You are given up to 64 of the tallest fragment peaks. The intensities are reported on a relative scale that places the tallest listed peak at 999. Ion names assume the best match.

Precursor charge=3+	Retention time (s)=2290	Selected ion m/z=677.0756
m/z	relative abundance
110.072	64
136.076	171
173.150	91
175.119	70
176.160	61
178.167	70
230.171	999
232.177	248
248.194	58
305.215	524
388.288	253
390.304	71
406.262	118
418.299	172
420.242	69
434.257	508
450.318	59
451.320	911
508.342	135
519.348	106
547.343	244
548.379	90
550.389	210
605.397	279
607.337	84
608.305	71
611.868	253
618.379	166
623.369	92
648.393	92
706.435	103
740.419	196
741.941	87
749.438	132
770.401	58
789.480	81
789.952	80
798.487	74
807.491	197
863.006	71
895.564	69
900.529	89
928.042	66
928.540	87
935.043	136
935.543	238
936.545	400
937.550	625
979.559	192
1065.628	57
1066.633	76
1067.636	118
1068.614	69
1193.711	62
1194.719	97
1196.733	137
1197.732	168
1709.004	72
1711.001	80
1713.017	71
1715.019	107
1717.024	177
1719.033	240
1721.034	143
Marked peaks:
451.32,y1
550.39,y2
807.49,y4
741.94,y8²⁺
798.49,y9²⁺
434.26,b1
547.34,b2
618.38,b3
611.87,b6²⁺
740.42,b8²⁺
789.95,b9²⁺
789.48,y4-H2O
406.26,a1
519.35,a2
305.22,cleaved tag
Proposed peptides:
- [TMTpro]-EIAK[TMTpro]GDEQVK[TMTpro] (prob. 99%)
Modified residues: a TMTpro tag on the N-terminus, a TMTpro tag on K4 and a TMTpro tag on K10
Elemental formula: C71[13C]21H156N16[15N]6O27
Calculated mass: 2028.2037 Da
Precursor error: +0.6 ppm
Backbone bonds with an ion: 6 of 9
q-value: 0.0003
Observed mass: 2028.205 Da

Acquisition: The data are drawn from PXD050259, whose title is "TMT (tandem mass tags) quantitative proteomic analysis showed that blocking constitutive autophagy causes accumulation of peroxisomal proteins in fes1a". Sample from Arabidopsis thaliana. The sample: material: seedlings; medium: MS solid medium. Digestion was done with trypsin. Fragmentation was carried out by HCD, with Q Exactive HF as the instrument.